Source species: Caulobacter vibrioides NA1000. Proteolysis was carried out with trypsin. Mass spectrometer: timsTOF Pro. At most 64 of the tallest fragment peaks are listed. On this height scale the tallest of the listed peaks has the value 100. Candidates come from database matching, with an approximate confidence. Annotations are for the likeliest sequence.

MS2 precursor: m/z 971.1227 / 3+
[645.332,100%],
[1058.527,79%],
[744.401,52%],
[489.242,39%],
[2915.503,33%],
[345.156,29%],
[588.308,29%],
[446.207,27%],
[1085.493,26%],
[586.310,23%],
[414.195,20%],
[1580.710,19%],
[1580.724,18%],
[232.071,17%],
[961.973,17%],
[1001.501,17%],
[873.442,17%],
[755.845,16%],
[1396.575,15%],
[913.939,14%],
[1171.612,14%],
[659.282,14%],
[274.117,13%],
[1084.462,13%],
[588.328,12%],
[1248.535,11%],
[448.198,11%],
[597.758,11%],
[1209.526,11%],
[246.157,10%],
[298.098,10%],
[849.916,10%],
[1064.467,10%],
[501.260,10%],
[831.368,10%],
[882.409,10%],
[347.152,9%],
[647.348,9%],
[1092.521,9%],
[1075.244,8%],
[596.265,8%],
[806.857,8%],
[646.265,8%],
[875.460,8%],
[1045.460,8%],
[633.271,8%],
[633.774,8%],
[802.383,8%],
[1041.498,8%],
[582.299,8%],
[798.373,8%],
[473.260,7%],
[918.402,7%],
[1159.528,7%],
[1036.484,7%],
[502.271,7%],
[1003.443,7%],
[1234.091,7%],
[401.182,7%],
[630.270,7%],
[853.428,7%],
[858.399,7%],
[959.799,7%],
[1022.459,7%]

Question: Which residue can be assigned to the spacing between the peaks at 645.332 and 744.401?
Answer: The gap amounts to 99.069; the matching residue is valine (V) at residue mass 99.068.

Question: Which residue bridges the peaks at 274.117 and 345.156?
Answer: Subtraction gives 71.039, which matches the residue mass of alanine (A) (71.037).

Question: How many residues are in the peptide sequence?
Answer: Peptide length = 27 residues.

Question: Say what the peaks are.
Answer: {"y2": 246.157, "b2": 274.117, "b3": 345.156, "b4": 446.207, "y4": 489.242, "y9²⁺": 501.260, "y11²⁺": 586.310, "y5": 588.308, "y6": 645.332, "y7": 744.401, "y8": 873.442, "y9": 1001.501, "y10-NH3": 1041.498, "b10": 1045.460, "y10": 1058.527, "y11": 1171.612, "b12-NH3": 1248.535, "b13": 1396.575, "b15": 1580.710}

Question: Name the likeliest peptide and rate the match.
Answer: C(cam)LATPEGQSTYGMIAC(cam)IGQEVGVQDAR
ID confidence: 99%
Other candidates: none

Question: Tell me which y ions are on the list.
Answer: y2, y4, y5, y6, y7, y8, y9, y10 and y11.

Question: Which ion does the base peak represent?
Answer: The signal at m/z 645.332 is annotated y6: the last 6 residues (GVQDAR), charge 1+.